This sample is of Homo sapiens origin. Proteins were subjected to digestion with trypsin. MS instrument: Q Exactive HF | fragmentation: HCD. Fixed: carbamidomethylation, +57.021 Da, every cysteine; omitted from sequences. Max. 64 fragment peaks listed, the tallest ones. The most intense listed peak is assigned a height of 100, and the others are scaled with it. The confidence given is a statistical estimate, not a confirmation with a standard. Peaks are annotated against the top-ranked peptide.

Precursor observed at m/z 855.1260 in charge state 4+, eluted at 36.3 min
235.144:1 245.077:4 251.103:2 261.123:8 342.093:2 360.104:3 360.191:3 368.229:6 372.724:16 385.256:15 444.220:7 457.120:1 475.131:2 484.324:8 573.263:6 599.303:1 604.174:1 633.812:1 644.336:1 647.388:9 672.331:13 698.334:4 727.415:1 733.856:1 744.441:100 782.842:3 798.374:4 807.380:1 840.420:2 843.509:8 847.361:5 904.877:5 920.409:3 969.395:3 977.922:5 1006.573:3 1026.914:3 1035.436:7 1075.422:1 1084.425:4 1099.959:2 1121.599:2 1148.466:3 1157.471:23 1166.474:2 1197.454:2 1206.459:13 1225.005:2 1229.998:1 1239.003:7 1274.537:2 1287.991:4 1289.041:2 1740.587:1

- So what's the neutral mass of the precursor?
  First m/z − 1.00728, then × 4: 3416.475 Da.

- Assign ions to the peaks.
  385.26 = y3 +PLR, 484.32 = y4 +V, 647.39 = y5 +Y, 744.44 = y6 +P, 372.72 = y6^2+, 843.51 = y7 +V, 1006.57 = y8 +Y, 1121.60 = y9 +D, 444.22 = b4, 573.26 = b5 +E, 672.33 = b6 +V, 840.42 = b8 +PA, 599.30 = b12^2+, 782.84 = b15^2+ +S[Phospho]EA, 847.36 = b16^2+ +E, 904.88 = b17^2+ +D, 969.40 = b18^2+ +E, 1026.91 = b19^2+ +D, 1084.43 = b20^2+ +D, 1206.46 = b22^2+ +ED, 1287.99 = b23^2+ +Y, 368.23 = y3-NH3, 727.42 = y6-NH3, 633.81 = b13-H3PO4^2+, 698.33 = b14-H3PO4^2+, 733.86 = b15-H3PO4^2+, 798.37 = b16-H3PO4^2+, 920.41 = b18-H3PO4^2+, 977.92 = b19-H3PO4^2+, 1035.44 = b20-H3PO4^2+, 1075.42 = b20-H2O^2+, 1099.96 = b21-H3PO4^2+, 1157.47 = b22-H3PO4^2+, 1197.45 = b22-H2O^2+, 1239.00 = b23-H3PO4^2+, 644.34 = a6, 245.08 = int(DE), 261.12 = int(PY), 342.09 = int(DED-H2O), 360.10 = int(DED), 360.19 = int(YVP), 475.13 = int(DEDD)

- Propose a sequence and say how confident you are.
  ARTDEVPAGGSRS[Phospho]EAEDEDDEDYVPYVPLR (fairly confident) / ARTDEVPAGGS[Phospho]RSEAEDEDDEDYVPYVPLR (doubtful)
Too few site-determining ions to place the modification firmly.